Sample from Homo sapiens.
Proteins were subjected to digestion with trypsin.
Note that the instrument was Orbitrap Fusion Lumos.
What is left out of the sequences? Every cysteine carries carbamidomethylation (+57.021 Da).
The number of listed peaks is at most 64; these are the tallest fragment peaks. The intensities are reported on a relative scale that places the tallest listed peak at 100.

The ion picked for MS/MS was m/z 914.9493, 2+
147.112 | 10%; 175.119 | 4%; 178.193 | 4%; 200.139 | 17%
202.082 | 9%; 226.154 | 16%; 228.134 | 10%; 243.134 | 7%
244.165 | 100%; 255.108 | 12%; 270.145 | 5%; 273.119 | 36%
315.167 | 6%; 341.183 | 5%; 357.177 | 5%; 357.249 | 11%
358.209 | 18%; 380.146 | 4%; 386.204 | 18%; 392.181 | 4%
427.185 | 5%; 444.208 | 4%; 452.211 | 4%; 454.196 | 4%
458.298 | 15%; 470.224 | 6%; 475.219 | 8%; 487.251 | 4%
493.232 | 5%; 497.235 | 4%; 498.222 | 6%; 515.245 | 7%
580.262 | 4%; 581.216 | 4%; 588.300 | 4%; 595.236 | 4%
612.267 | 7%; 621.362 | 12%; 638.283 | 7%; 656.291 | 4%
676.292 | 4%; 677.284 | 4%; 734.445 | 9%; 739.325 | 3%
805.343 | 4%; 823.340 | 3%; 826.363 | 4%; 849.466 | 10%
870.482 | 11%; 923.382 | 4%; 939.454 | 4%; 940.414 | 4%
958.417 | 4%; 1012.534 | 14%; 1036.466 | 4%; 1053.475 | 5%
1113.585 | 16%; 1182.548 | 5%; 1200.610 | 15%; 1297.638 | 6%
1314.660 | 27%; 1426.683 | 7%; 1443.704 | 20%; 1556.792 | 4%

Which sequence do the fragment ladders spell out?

For precursor m/z 914.9493 and charge 2+: neutral mass 1827.884 Da.

y series, C-terminal end first, starting from the mass of water plus a proton (19.018):
y1 147.112: +128.094 = K
y2 244.165: +97.053 = P
y3 357.249: +113.084 = L/I
y4 458.298: +101.049 = T
y5 621.362: +163.064 = Y
y6 734.445: +113.083 = L/I
y7 849.466: +115.021 = D
y8 1012.534: +163.068 = Y
y9 1113.585: +101.051 = T
y10 1200.610: +87.025 = S
y11 1314.660: +114.050 = N
y12 1443.704: +129.044 = E
y13 1556.792: +113.088 = L/I
From the end of the y ladder to the whole peptide (MH+): 272.10 = an open gap

The b ions, taken from the N-terminus, build up from a proton (1.007):
b ion 273.119: +272.112 = an open gap
b ion 386.204: +113.085 = L/I
b ion 515.245: +129.041 = E

From these steps alone: {272.112}LENSTYDLYTLPK. Each L may be isoleucine.

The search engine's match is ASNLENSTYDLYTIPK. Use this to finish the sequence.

ASN weighs 272.112, for the gap of 272.112.
The whole peptide comes to 1827.889 Da, against 1827.884 measured.

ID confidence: near certain
Peak annotations: 244.165 [y2], 273.119 [b3], 1314.660 [y11], 1443.704 [y12], 386.204 [b4], 358.209 [a4], 200.139 [internal-NL-CO], 226.154 [y2-H2O], 1113.585 [y9], 458.298 [y4], 1200.610 [y10], 1012.534 [y8], 621.362 [y5], 255.108 [b3-H2O], 357.249 [y3], 228.134 [internal-NL], 147.112 [y1], 849.466 [y7], 202.082 [internal-SN], 734.445 [y6], 243.134 [internal-LE], 515.245 [b5], 1426.683 [y12-NH3], 612.267 [b6-NH3], 498.222 [b5-NH3], 1297.638 [y11-NH3], 315.167 [internal-SNL], 493.232 [internal-TYDL], 357.177 [internal-NLE], 487.251 [a5], 392.181 [internal-YDL], 444.208 [internal-SNLE], 1556.792 [y13], 380.146 [internal-TYD], 497.235 [b5-H2O]